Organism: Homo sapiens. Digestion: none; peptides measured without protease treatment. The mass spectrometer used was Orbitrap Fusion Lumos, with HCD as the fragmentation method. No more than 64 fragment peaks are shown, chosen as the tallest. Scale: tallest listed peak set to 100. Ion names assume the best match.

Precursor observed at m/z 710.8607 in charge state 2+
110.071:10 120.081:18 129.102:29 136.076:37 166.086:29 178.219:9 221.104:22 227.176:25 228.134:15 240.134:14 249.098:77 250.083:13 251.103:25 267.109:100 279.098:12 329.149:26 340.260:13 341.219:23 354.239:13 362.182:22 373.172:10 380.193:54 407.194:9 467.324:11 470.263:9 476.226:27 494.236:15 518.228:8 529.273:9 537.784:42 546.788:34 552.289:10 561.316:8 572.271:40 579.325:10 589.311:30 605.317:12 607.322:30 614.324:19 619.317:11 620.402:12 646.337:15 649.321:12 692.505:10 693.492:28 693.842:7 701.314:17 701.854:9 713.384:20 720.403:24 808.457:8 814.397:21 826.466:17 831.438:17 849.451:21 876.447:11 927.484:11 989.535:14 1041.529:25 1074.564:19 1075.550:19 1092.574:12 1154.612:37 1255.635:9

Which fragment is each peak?
110.071 immonium H; 120.081 immonium F; 136.076 immonium Y; 166.086 y1+; 227.176 LL internal; 228.134 LN internal; 249.098 b2-H2O+; 251.103 DY-CO internal; 267.109 b2+; 279.098 DY internal; 329.149 y2+; 341.219 LNL internal; 362.182 b3-H2O+; 373.172 EKD internal; 380.193 b3+; 407.194 KDY internal; 470.263 NLLE internal; 476.226 b4-H2O+; 494.236 b4+; 537.784 b9-H2O++; 546.788 b9++; 572.271 y4+; 579.325 a5+; 589.311 b5-H2O+; 607.322 b5+; 619.317 b10-H2O++; 646.337 y10++; 701.314 y5+; 701.854 p-H2O++; 720.403 b6+; 814.397 y6+; 831.438 b7-H2O+; 849.451 b7+; 927.484 y7+; 1041.529 y8+; 1074.564 b9-H2O+; 1075.550 b9-NH3+; 1092.574 b9+; 1154.612 y9+; 1255.635 b10+

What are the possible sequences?
EHLNLLEKDYF - 99%